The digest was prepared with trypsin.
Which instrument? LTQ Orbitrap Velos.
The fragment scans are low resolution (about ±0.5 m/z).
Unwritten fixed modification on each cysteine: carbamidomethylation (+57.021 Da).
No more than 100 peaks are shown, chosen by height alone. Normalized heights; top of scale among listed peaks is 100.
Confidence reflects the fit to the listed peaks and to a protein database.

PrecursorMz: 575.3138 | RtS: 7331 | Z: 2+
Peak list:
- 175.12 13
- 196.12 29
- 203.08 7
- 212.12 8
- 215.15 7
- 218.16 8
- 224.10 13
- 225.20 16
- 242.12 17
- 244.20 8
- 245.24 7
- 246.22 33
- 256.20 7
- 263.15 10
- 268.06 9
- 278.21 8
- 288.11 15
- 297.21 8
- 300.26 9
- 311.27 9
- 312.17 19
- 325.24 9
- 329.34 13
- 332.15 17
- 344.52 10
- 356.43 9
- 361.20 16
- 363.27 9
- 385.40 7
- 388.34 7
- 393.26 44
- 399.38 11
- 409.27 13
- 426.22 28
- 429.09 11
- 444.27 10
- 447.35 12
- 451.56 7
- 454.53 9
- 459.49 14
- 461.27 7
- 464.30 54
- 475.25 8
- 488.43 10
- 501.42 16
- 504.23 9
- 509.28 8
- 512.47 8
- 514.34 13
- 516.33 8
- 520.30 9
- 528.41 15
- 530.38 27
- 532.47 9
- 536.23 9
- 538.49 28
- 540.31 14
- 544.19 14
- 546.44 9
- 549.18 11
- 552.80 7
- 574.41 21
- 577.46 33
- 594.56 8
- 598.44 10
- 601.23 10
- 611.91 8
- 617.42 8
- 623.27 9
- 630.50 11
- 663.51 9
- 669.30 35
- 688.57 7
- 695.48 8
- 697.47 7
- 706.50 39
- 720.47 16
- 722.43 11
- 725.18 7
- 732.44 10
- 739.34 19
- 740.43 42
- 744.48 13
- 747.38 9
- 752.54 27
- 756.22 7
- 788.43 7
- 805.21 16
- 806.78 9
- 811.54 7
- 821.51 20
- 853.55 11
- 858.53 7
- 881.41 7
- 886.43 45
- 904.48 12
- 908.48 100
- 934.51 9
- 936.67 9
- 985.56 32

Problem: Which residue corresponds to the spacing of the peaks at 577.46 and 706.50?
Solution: The separation is 129.04, consistent with glutamate (E) at residue mass 129.04.

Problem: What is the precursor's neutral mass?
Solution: Neutral mass: 1148.613 Da; formula: (m/z − 1.00728) × 2.

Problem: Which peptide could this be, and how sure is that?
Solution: QISDELAFVK [99%]

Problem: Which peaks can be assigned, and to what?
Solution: 224.10 = b2-18, 225.20 = b2-17, 242.12 = b2, 246.22 = y2, 311.27 = b3-18, 312.17 = b3-17, 329.34 = b3, 393.26 = y3, 426.22 = b4-18, 444.27 = b4, 464.30 = y4, 577.46 = y5, 669.30 = b6-17, 688.57 = y6-18, 706.50 = y6, 821.51 = y7, 886.43 = b8-18, 904.48 = b8, 908.48 = y8, 985.56 = b9-18

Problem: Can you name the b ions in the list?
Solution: b2, b3, b4 and b8.

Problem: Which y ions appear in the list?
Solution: y2, y3, y4, y5, y6, y7 and y8.